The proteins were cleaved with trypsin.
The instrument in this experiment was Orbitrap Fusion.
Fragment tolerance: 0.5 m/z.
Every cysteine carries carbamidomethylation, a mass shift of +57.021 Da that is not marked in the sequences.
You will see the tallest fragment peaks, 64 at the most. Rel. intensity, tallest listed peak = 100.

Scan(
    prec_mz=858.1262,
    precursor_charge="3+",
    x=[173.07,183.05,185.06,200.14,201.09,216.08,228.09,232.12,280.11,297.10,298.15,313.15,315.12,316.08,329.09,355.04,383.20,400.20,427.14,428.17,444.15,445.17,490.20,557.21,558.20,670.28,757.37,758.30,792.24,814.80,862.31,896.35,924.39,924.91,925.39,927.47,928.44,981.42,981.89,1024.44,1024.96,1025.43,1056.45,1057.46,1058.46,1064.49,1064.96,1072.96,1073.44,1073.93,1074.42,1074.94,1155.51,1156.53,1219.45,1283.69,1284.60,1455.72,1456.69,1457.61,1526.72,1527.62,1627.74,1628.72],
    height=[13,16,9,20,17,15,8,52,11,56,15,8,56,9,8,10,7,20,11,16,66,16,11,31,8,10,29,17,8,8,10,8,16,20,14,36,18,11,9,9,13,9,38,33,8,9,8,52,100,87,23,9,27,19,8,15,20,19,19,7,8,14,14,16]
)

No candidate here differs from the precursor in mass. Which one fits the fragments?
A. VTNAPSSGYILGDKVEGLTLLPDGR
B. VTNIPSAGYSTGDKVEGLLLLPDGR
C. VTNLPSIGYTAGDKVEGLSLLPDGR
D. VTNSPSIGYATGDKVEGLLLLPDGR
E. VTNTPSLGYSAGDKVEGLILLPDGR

Answer: C
Matched b and y ions stand at 8 for A, 13 for B, 22 for C, 9 for D and 8 for E.

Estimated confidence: 0.99
Marked peaks: 232.12 (y2 +GR), 444.15 (y4 +PD), 557.21 (y5 +L), 670.28 (y6 +L), 757.37 (y7 +S), 927.47 (y9 +GL), 1056.45 (y10 +E), 1155.51 (y11 +V), 1283.69 (y12 +K), 1455.72 (y14 +GD), 1526.72 (y15 +A), 896.35 (y17 2+ +YT), 924.91 (y18 2+ +G), 981.42 (y19 2+ +I), 1024.96 (y20 2+ +S), 1073.44 (y21 2+ +P), 315.12 (b3 +VTN), 428.17 (b4 +L), 1064.96 (b21 2+), 329.09 (y3-H2O), 427.14 (y4-NH3), 183.05 (b2-H2O), 297.10 (b3-H2O), 1628.72 (b16-NH3), 173.07 (a2), 400.20 (a4), 1627.74 (y16 or b16-H2O), 445.17 (y4 M+1), 558.20 (y5 M+1), 758.30 (y7 M+1), 1156.53 (y11 M+1), 1456.69 (y14 M+1)